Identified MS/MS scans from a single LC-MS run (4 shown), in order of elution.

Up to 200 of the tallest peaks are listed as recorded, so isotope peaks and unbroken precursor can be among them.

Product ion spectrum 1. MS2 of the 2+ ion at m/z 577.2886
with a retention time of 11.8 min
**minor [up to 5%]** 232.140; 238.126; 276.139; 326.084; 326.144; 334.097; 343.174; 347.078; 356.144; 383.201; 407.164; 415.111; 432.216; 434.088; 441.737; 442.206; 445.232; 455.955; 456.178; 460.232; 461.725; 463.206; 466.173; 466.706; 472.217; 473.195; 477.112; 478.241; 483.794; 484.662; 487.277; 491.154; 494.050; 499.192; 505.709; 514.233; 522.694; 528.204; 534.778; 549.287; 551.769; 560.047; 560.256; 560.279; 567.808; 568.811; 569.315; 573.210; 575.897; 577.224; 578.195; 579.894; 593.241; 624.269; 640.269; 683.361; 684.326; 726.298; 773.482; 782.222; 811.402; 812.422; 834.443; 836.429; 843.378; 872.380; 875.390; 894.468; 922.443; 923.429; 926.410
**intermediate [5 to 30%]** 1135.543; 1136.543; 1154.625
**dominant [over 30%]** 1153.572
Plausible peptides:
1) GREEIHAEGR (probable)
Peak assignments: 232.140 (y2); 432.216 (y4); 811.402 (y7); 343.174 (b3); 472.217 (b4); 922.443 (b8); 461.725 (b8 2+); 276.139 (y5-H2O 2+); 923.429 (y8-NH3); 326.144 (b3-NH3); 1153.572 (prec)

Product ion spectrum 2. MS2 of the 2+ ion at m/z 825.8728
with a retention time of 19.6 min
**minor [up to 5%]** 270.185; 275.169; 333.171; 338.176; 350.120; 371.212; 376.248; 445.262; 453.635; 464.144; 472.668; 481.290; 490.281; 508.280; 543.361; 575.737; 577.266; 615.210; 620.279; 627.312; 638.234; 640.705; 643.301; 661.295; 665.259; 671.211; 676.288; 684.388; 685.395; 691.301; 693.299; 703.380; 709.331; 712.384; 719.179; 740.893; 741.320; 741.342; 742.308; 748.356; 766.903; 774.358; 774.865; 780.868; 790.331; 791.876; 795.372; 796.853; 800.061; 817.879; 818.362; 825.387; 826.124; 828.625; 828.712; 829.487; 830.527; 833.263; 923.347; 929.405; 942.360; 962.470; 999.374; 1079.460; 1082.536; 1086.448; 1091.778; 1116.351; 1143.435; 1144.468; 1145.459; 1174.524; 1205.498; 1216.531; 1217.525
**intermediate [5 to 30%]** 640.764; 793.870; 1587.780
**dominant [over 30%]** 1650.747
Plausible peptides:
1) AVVTHGFTM[Oxidation]DENGEK (probable)
Peak assignments: 333.171 (y3); 691.301 (y6); 1086.448 (y9); 640.764 (y11 2+); 270.185 (b3); 712.384 (b7); 1216.531 (y11-CH4SO); 490.281 (b5-H2O); 684.388 (a7); 1650.747 (prec); 1217.525 (y11-CH4SO iso1)

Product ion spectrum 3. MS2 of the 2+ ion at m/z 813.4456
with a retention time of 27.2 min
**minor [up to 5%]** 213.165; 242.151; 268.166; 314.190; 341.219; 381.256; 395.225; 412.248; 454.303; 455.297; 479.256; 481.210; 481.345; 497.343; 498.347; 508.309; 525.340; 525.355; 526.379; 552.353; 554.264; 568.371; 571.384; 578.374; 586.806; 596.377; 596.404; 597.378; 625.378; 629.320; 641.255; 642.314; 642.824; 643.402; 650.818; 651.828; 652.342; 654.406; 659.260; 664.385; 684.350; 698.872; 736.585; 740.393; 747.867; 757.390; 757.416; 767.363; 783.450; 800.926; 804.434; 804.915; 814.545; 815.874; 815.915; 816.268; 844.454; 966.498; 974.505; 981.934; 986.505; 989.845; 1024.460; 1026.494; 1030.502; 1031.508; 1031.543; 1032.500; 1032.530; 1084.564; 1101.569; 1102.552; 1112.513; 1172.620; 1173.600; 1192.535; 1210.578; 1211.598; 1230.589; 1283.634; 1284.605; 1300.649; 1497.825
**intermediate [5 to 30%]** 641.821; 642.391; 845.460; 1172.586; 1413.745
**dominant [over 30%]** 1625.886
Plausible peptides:
1) IVIQAAGESDPERLK (secure)
Peak assignments: 642.391 (y5); 757.416 (y6); 844.454 (y7); 1030.502 (y9); 1101.569 (y10); 1172.586 (y11); 586.806 (y11 2+); 1300.649 (y12); 650.818 (y12 2+); 1413.745 (y13); 454.303 (b4); 525.340 (b5); 596.377 (b6); 1210.578 (b12); 740.393 (b14 2+); 625.378 (y5-NH3); 1283.634 (y12-NH3); 641.821 (y12-H2O 2+); 642.314 (y12-NH3 2+); 508.309 (b5-NH3); 578.374 (b6-H2O); 966.498 (b10-H2O); 497.343 (a5); 804.434 (prec-H2O 2+); 1625.886 (prec); 341.219 (VIQ internal); 498.347 (a5 iso1); 1031.508 (y9 iso1)

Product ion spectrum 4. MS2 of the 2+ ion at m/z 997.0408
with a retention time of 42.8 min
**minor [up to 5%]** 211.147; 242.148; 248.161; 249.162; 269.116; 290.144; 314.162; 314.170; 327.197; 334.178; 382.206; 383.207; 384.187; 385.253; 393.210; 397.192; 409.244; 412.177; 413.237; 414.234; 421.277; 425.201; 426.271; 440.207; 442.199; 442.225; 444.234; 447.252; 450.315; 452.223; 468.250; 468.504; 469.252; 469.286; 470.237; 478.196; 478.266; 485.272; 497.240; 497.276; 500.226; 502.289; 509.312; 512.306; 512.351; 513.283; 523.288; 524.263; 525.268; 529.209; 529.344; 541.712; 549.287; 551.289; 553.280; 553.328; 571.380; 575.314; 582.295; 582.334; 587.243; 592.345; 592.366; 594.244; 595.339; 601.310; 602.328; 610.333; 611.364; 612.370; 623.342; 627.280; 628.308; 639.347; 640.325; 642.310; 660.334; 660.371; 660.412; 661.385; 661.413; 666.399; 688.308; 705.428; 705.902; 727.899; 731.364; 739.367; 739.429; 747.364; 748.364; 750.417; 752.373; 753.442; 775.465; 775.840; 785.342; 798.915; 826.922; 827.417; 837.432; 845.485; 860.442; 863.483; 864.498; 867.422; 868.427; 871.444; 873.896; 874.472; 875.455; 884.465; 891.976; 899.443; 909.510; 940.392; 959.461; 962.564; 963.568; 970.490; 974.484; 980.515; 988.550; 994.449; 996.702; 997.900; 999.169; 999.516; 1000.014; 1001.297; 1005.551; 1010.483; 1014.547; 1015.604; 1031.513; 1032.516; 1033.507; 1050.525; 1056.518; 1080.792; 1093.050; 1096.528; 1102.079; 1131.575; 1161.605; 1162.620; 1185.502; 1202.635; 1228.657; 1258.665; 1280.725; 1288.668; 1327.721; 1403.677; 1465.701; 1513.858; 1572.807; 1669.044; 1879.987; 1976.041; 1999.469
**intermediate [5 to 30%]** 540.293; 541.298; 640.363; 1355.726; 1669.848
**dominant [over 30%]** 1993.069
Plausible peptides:
1) LPLPGNLSAVGNIGDATLDR (probable)
Peak assignments: 290.144 (y2); 575.314 (y5); 747.364 (y7); 860.442 (y8); 974.484 (y9); 1031.513 (y10); 601.310 (y12 2+); 1572.807 (y16); 1669.848 (y17); 891.976 (y18 2+); 1879.987 (y19); 211.147 (b2); 421.277 (b4); 592.345 (b6); 705.428 (b7); 962.564 (b10); 826.922 (y17-NH3 2+); 845.485 (b9-H2O); 1993.069 (prec); 748.364 (y7 iso1); 827.417 (y17-NH3 2+ iso1); 963.568 (b10 iso1); 1032.516 (y10 iso1)

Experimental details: Sample species: Caulobacter vibrioides NA1000. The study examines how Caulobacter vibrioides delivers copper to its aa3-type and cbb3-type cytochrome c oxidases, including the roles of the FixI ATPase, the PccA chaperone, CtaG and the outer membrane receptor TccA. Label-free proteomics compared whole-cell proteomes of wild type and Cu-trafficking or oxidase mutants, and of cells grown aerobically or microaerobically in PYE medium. Experimental condition: strain: NA1000; material: whole cells. Protease used: trypsin. Acquisition was done on timsTOF Pro.